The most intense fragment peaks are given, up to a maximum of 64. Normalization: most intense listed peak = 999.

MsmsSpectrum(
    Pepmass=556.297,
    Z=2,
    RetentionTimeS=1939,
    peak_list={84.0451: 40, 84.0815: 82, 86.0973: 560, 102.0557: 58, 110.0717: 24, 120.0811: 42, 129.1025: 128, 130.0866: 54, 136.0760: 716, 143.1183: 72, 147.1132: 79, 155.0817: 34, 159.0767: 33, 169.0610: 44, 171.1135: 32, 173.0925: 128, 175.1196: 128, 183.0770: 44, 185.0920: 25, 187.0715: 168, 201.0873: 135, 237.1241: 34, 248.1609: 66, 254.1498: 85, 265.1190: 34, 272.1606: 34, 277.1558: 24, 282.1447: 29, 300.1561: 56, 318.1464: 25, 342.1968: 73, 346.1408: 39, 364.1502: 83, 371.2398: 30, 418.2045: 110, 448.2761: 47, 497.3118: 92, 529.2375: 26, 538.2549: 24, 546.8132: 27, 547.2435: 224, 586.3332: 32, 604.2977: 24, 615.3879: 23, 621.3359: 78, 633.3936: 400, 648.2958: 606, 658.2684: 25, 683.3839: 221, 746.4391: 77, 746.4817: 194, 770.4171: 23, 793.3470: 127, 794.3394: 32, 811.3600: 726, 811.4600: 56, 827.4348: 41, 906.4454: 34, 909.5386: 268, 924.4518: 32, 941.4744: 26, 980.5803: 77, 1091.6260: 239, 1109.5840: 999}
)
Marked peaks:
mz,ion
175.1196,y(1) +R
586.3332,y(5)
683.3839,y(6) +P
342.1968,y(6)(2+)
770.4171,y(7) +S
827.4348,y(8) +G
941.4744,y(9) +N
171.1135,b(2) +GI
924.4518,y(9)-NH3
143.1183,a(2)
84.0451,imm(Q-NH3)
86.0973,imm(L/I)
Proposed sequence: GINGSPPVSQR, very strong
Molecular formula: C46H78N16O16
Monoisotopic mass: 1110.5782 Da
Intensity explained: 16%
Backbone bonds with an ion: 6 of 10
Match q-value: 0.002
Taxon: Homo sapiens
Measured neutral mass: 1110.579 Da
Order taken from the database: G1-I2, P7-Q10

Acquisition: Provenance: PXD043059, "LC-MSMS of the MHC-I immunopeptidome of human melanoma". Sample source (organism): Homo sapiens. Conditions of this sample: extract: MHC class I immunoprecipitated peptides. Was there a digestion step? No, the peptides were measured without protease treatment. Acquisition was done on orbitrap.